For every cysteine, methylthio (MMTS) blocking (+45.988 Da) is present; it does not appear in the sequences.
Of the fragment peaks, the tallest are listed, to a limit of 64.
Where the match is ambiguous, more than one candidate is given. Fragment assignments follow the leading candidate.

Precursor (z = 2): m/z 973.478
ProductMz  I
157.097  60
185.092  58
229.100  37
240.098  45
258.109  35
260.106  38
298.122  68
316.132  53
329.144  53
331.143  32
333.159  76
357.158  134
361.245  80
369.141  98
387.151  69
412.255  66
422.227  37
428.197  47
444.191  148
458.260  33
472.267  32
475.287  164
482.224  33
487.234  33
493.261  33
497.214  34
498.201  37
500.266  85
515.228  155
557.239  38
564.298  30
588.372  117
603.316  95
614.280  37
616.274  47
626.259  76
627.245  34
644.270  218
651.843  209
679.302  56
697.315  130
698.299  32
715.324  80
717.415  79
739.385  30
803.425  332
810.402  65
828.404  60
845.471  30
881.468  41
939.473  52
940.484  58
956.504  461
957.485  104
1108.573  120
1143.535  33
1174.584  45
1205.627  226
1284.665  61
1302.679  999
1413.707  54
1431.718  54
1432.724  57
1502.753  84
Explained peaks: 1302.679 y14, 803.425 y9, 1205.627 y13, 644.270 b6, 651.843 y14++, 515.228 b5, 444.191 b4, 357.158 int PMQ, 1108.573 y12, 603.316 y13++, 1502.753 y16, 626.259 b6-H2O, 298.122 b3-H2O, 1284.665 y14-H2O, 157.097 a2, 185.092 b2, 940.484 y10, 1432.724 y15 M+1, 1413.707 y15-H2O, 1431.718 y15, 329.144 int QAE, 316.132 b3, 616.274 a6, 428.197 int PMQA, 260.106 int MQ, 557.239 int PMQAE, 498.201 b5-NH3, 229.100 int PM, 422.227 y4, 497.214 b5-H2O, 627.245 b6-NH3, 487.234 a5, 493.261 y5, 331.143 int MQA, 564.298 y6
Rank 1: SPMQAEPPPAHPAAAASTSK
Match confidence: confident, 99%
Alternatives: none close
Mods: none; Elemental formula: C83H132N24O28S; Theoretical neutral mass: 1944.9364 Da; Share of listed intensity explained: 63%; Backbone bonds with an ion: 12 of 19; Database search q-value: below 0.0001; Organism: Mus musculus; Neutral mass: 1944.941 Da; Stretches of unproven order: S1-P2, P9-A10, P12-A14, S17-K20

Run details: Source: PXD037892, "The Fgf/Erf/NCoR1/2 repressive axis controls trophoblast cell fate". This one is from Mus musculus. Enzyme: trypsin. Method used for fragmentation: HCD.